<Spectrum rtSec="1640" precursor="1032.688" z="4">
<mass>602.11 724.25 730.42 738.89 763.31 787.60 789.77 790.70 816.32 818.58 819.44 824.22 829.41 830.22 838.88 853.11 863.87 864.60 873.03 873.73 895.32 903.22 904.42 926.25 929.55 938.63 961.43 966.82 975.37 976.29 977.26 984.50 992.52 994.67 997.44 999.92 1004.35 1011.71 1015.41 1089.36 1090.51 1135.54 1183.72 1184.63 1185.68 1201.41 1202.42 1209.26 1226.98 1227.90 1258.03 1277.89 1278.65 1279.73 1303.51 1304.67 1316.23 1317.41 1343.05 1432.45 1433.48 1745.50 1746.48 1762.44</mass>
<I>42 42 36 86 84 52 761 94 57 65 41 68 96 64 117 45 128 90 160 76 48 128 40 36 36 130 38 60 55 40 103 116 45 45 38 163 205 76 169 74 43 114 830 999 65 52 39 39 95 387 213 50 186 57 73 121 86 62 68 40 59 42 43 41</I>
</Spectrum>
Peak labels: 1304.67 y10; 1183.72 y20++; 789.77 y20+++; 1226.98 y21++; 1277.89 y22++; 1201.41 b8; 1316.23 b9; 1762.44 b13; 816.32 b5-H3PO4; 903.22 b6-H3PO4; 738.89 b11-H3PO4++; 984.50 y7-H2O or b6-NH3; 1202.42 b8 M+1; 1317.41 b9 M+1
Candidate: (tmt)-NS(ph)C(cam)QDSEADEETSPGFDEQEDGSSSQTANK(tmt)PSR - 60%; else (tmt)-NSC(cam)QDS(ph)EADEETSPGFDEQEDGSSSQTANK(tmt)PSR - 25%
Protein match: Poly(ADP-ribose) glycohydrolase (PARG, Q86W56); Taxon: Homo sapiens

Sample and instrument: In terms of species, the sample is from Homo sapiens. The proteins underwent trypsin digestion. Which instrument and fragmentation? Orbitrap Fusion Lumos and CID. The fragment scans are low resolution (about ±0.5 m/z).